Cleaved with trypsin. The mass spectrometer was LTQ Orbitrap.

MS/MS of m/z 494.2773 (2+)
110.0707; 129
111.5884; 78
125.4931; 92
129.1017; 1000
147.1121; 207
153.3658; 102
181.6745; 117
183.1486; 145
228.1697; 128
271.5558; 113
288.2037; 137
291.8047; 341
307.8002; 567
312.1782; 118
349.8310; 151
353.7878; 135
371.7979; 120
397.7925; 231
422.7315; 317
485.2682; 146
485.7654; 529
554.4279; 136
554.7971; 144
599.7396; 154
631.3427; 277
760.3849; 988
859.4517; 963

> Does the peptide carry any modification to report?
Nope.

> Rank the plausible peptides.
{"KVEGLNAEK": "98%"}

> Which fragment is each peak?
129.1017: y1-H2O+; 147.1121: y1+; 228.1697: b2+; 312.1782: b6-H2O++; 485.2682: prec-H2O++; 485.7654: prec-NH3++; 631.3427: y6+; 760.3849: y7+; 859.4517: y8+

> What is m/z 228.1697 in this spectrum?
m/z 228.1697 is due to b2+, that is, the first 2 residues (KV), charge 1+.

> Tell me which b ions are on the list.
b2.

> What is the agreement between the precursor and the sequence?
Theoretical m/z = 494.2771, thus error = +0.4 ppm.